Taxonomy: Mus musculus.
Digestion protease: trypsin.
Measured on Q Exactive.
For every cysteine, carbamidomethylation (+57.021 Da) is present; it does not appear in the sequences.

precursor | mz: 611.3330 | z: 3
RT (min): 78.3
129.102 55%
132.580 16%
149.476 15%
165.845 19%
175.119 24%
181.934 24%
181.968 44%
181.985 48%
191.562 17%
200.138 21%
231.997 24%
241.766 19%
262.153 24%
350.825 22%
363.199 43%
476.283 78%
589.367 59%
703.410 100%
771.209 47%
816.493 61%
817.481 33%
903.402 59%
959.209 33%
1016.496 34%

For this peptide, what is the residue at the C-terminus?
That is arginine (R).

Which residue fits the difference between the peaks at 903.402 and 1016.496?
The difference is 113.094, which corresponds to leucine or isoleucine (L/I), residue mass 113.084.

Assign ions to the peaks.
- 175.119: y1 +R
- 262.153: y2 +S
- 363.199: y3 +T
- 476.283: y4 +L
- 589.367: y5 +L
- 703.410: y6 +N
- 816.493: y7 +L
- 903.402: b9
- 1016.496: b10 +I

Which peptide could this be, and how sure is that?
KGLGTDEDSILNLLTSR, 99%